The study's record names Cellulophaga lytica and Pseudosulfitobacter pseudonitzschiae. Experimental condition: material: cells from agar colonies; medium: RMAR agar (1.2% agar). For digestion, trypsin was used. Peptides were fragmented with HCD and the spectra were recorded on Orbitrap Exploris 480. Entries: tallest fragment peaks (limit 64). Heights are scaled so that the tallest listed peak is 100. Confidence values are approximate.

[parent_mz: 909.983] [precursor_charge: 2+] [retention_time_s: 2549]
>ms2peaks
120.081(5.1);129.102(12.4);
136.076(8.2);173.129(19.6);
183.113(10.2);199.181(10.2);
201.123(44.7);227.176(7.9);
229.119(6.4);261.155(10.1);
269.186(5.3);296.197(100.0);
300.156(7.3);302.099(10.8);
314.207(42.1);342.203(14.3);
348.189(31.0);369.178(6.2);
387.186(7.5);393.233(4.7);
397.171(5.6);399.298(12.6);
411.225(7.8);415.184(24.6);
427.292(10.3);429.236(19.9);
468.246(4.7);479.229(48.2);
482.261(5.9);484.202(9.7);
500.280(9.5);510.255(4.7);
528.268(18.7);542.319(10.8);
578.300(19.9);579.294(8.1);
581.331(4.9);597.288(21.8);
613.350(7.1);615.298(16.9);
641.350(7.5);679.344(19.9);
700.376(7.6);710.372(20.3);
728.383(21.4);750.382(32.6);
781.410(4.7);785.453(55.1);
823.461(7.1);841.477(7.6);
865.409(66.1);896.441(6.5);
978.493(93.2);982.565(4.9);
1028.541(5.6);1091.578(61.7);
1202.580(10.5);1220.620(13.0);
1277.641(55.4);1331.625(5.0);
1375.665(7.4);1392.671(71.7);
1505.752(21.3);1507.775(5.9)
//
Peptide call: ISLLDGEIIDATVMSNK
Reliability: confident
Molecular formula: C78H135N19O28S | Calculated monoisotopic mass: 1817.9445 Da | Share of listed intensity explained: 78% | From protein: Isocitrate dehydrogenase [NADP] (Celly_0015, F0RFA8) | Taxon: Cellulophaga lytica | Measured neutral mass: 1817.951 Da | Order not fixed by the main ion series: I1-S2, N16-K17
Labelled peaks: b3-H2O (296.197) | y9 (978.493) | y13 (1392.671) | y8 (865.409) | y10 (1091.578) | y12 (1277.641) | y4 (479.229) | b2 (201.123) | b3 (314.207) | y7 (750.382) | y3 (348.189) | int(LDGE) (415.184) | b7 (728.383) | y14 (1505.752) | b7-H2O (710.372) | int(SLLD) (429.236) | y6 (679.344) | y5 (578.300) | a2 (173.129) | int(LLD) (342.203) | y11 (1220.620) | a4 (399.298) | y1-H2O (129.102) | int(DGE) (302.099) | b5 (542.319) | b4 (427.292) | b2-H2O (183.113) | int(LL-CO) (199.181) | y2 (261.155) | int(LL) (227.176) | int(DATV) (387.186) | int(GEI) (300.156) | b8-H2O (823.461) | int(LD) (229.119) | b6-H2O (581.331)